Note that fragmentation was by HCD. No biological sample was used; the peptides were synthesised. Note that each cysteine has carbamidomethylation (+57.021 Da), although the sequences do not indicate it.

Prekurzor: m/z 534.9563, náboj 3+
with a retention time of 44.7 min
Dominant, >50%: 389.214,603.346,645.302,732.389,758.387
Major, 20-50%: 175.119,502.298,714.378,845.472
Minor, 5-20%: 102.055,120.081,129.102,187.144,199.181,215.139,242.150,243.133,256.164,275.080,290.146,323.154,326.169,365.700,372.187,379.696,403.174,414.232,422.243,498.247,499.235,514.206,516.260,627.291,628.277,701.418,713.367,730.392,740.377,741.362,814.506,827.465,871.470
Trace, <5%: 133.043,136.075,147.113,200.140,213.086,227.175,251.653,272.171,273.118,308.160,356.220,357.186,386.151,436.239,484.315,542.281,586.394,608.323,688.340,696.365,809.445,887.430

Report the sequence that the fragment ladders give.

The precursor m/z of 534.9563 at charge 3+ translates to a neutral mass of 1601.847 Da.

From a start of water plus a proton (19.018), the y ions read from the C-terminal end:
y1 175.119: +156.101 = R
y2 290.146: +115.027 = D
y3 389.214: +99.068 = V
y4 502.298: +113.084 = L/I
y5 603.346: +101.048 = T
y6 732.389: +129.043 = E
y7 845.472: +113.083 = L/I
From: last y ion; to: whole peptide (MH+); difference: 757.38 = a gap (residues unknown)

The b ions, taken from the N-terminus, build up from a proton (1.007):
b2 275.080: +274.073 = a gap (could be C(+57.02) + N, in either order)
b3 403.174: +128.094 = K
b4 516.260: +113.086 = L/I
b5 645.302: +129.042 = E
b6 758.387: +113.085 = L/I
b7 871.470: +113.083 = L/I

That gives [gap 274.073]KLELLETLVDR; these steps do not settle the rest. L is written for L/I.

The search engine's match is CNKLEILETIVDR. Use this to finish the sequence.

274.073 Da is C(cam)N, whose residues add up to 274.074.
The peptide's calculated mass is 1601.845 Da.

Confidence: 99%
Peak assignments:
y1: 175.119
y2: 290.146
y3: 389.214
y4: 502.298
y4^2: 251.653
y5: 603.346
y6: 732.389
y7: 845.472
b2: 275.080
b3: 403.174
b4: 516.260
b5: 645.302
b5^2: 323.154
b6: 758.387
b6^2: 379.696
b7: 871.470
b7^2: 436.239
y2-NH3: 273.118
y3-NH3: 372.187
y6-H2O: 714.378
y7-H2O: 827.465
y7-H2O^2: 414.232
b3-NH3: 386.151
b4-H2O: 498.247
b4-NH3: 499.235
b5-H2O: 627.291
b5-NH3: 628.277
b6-H2O: 740.377
b6-NH3: 741.362
b9-H2O^2: 542.281
a1: 133.043
a6: 730.392
int(TI-CO): 187.144
int(IL-CO): 199.181
int(TI): 215.139
int(IL): 227.175
int(LE): 243.133
int(LEI): 356.220
int(KLEI): 484.315
immonium E: 102.055